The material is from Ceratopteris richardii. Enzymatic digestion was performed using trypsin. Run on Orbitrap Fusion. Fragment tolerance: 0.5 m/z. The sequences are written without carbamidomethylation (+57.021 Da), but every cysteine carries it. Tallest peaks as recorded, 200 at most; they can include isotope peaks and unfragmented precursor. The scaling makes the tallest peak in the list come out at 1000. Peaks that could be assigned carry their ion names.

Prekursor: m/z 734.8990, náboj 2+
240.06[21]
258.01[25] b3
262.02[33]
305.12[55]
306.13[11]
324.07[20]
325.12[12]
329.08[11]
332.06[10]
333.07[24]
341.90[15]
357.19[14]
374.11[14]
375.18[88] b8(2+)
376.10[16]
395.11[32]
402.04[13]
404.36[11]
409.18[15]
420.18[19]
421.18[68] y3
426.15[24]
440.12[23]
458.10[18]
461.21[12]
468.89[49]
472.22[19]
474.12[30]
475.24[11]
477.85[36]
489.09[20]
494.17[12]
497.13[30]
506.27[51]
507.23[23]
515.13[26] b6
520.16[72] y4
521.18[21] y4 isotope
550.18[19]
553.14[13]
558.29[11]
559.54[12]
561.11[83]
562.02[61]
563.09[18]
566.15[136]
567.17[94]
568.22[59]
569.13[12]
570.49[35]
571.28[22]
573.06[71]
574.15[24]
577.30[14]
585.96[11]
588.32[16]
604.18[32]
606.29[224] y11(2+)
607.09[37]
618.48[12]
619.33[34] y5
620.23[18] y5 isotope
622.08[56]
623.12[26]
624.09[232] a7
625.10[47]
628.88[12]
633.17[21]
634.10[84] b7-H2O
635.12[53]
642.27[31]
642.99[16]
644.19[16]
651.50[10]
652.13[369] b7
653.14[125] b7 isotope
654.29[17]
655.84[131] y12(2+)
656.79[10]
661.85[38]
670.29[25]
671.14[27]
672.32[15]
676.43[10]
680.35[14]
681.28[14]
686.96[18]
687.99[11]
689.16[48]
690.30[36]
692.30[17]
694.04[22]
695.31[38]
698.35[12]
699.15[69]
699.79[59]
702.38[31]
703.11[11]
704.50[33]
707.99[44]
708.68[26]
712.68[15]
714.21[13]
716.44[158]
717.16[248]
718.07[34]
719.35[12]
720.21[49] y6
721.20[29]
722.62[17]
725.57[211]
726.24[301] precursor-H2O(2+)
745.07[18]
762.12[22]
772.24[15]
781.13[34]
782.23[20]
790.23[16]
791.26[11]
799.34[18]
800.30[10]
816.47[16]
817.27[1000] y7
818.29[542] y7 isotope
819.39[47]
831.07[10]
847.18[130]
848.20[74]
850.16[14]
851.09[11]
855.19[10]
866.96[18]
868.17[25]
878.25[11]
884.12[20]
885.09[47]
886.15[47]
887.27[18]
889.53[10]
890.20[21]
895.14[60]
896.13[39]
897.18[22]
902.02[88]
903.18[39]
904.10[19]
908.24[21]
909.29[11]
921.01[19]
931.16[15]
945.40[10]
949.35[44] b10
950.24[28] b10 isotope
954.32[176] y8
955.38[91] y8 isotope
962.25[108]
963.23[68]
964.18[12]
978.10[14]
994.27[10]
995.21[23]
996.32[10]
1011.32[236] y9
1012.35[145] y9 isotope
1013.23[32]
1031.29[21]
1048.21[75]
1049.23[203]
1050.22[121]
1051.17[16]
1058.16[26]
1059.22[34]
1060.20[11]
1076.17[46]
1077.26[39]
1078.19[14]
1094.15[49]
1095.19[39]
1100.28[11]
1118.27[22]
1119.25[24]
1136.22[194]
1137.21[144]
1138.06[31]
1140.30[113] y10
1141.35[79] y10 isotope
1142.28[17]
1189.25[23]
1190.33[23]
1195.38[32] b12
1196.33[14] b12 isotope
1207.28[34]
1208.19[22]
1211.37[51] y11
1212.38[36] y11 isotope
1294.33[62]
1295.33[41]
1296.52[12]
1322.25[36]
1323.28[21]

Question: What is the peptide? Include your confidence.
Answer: {"ASVAEGHPTVVFVR": "near certain"}

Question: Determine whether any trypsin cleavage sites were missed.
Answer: The peptide contains none.